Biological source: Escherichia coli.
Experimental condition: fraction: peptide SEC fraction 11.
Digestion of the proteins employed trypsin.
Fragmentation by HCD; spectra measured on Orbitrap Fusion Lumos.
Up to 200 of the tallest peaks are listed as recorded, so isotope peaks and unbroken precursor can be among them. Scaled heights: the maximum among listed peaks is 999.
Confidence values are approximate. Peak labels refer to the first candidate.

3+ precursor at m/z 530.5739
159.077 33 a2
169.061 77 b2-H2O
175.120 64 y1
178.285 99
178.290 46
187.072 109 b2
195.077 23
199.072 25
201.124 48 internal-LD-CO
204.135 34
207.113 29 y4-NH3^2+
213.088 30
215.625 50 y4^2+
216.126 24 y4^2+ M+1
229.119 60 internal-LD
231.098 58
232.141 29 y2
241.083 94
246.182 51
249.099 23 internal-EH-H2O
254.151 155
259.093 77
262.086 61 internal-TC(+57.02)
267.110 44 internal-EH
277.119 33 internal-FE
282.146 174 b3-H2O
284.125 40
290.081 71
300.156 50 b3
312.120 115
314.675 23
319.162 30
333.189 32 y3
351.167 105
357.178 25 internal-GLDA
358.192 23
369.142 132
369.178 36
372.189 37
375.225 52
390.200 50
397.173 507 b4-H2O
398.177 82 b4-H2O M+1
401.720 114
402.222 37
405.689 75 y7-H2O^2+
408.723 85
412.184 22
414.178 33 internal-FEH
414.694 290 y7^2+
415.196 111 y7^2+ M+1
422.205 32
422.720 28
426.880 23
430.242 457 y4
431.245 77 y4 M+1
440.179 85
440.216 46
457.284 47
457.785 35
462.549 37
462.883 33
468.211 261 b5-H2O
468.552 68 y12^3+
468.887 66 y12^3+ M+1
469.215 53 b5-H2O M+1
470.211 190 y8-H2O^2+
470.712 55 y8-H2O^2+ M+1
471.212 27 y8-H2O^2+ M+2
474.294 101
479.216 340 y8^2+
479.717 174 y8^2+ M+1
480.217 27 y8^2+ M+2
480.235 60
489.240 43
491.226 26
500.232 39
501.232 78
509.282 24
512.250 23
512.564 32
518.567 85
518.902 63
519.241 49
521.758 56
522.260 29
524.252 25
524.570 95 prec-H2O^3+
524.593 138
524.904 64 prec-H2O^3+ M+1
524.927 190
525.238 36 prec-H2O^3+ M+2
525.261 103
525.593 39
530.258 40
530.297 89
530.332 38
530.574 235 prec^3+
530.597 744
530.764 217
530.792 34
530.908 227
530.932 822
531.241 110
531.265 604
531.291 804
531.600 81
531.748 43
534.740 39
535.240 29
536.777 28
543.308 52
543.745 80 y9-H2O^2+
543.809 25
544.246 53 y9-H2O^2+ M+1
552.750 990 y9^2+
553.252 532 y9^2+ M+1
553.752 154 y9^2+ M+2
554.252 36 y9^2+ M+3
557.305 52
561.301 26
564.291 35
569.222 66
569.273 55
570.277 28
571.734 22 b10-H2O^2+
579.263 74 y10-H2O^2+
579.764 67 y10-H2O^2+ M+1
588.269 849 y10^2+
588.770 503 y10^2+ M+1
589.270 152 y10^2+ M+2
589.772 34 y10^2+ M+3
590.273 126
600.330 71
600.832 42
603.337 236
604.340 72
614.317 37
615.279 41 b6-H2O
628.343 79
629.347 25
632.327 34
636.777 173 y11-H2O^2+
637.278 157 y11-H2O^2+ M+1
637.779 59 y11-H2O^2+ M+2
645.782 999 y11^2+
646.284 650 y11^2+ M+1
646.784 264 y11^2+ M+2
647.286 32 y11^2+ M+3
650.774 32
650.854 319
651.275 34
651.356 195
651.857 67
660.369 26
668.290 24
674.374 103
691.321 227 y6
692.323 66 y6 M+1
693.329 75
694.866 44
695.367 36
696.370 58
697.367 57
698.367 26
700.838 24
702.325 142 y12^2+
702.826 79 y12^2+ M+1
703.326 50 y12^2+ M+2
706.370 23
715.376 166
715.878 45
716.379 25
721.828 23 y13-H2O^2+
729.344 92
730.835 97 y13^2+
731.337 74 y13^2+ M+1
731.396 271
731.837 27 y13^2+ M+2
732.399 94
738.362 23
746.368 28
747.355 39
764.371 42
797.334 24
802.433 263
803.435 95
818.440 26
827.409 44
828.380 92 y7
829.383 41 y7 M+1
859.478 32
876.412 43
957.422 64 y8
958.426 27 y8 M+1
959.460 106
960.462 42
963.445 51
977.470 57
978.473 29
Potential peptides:
- EGLDAFEHTC(+57.02)PTGR, very high
PTMs: carbamidomethylation on C10
Chemical formula: C66H100N20O24S
Error: +3.7 ppm
Bond coverage: 12 of 13
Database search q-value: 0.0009
Measured neutral mass: 1588.700 Da
Cleavage: one end was not made by the enzyme